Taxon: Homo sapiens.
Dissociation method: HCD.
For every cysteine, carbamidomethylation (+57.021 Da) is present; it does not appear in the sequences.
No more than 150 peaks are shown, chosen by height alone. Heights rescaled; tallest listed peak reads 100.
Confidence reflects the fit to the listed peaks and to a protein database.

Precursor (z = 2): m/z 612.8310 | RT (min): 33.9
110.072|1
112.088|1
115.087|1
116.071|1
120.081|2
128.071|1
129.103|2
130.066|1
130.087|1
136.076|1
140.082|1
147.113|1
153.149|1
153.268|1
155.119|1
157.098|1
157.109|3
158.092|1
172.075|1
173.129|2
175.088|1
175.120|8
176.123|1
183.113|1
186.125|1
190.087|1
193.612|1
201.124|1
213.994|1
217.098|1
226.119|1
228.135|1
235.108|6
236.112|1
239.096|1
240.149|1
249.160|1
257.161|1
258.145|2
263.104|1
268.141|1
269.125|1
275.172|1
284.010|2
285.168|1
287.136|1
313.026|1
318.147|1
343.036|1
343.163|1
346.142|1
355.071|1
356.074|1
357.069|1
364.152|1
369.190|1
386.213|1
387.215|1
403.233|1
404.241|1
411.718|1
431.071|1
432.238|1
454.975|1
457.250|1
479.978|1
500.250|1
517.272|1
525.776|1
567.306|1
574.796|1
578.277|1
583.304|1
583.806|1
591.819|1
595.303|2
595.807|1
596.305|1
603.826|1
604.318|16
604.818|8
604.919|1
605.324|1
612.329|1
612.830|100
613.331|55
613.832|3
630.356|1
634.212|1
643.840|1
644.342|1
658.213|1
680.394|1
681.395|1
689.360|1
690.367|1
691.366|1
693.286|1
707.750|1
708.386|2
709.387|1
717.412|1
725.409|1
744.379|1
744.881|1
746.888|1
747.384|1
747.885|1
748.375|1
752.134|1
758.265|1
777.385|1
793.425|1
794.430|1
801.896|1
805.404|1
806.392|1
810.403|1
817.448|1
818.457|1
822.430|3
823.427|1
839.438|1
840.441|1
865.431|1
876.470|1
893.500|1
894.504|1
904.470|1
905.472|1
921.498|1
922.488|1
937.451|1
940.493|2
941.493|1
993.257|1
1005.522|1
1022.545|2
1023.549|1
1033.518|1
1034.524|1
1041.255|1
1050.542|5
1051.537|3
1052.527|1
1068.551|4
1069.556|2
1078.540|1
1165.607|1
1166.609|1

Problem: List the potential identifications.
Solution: RQFYINVER
Conf.: almost certain

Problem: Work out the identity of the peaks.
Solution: 612.830 -> precursor(2+), 613.331 -> precursor(2+) isotope, 604.318 -> precursor-NH3(2+), 175.120 -> y1, 604.818 -> precursor-NH3(2+) isotope, 1050.542 -> b8, 1068.551 -> y8, 822.430 -> b6, 613.832 -> precursor(2+) 2nd isotope, 1051.537 -> b8 isotope, 157.109 -> y1-H2O, 940.493 -> y7, 120.081 -> imm(F), 1022.545 -> a8, 1069.556 -> y8 isotope, 595.303 -> b4, 708.386 -> b5, 921.498 -> b7, 893.500 -> a7, 823.427 -> b6 isotope, 605.324 -> precursor-NH3(2+) 2nd isotope, 793.425 -> y6, 1023.549 -> a8 isotope, 287.136 -> y2-NH3, 1033.518 -> b8-NH3, 112.088 -> imm(R-NH3), 805.404 -> b6-NH3, 136.076 -> imm(Y), 603.826 -> precursor-H2O(2+), 158.092 -> y1-NH3, 941.493 -> y7 isotope, 680.394 -> a5, 517.272 -> y4, 794.430 -> a6, 630.356 -> y5, 432.238 -> b3, 922.488 -> y7-H2O, 500.250 -> y4-NH3, 709.387 -> b5 isotope, 268.141 -> b2-NH3, 596.305 -> b4 isotope, 691.366 -> b5-NH3, 228.135 -> int. IN, 894.504 -> a7 isotope, 578.277 -> b4-NH3, 285.168 -> b2, 904.470 -> b7-NH3, 1034.524 -> b8-NH3 isotope, 176.123 -> y1 isotope, 525.776 -> b8(2+), 404.241 -> a3, 411.718 -> b6(2+), 567.306 -> a4, 403.233 -> y3, 681.395 -> a5 isotope, 343.163 -> int. NVE, 905.472 -> b7-NH3 isotope

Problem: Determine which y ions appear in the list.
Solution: y1, y3, y4, y5, y6, y7 and y8.

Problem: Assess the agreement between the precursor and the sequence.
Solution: That is an error of +5.2 ppm, since the calculated m/z is 612.8278.

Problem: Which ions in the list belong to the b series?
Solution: b2, b3, b4, b5, b6, b7 and b8.

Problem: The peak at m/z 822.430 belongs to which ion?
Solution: The identity of the m/z 822.430 peak is b6: the first 6 residues (RQFYIN), charge 1+.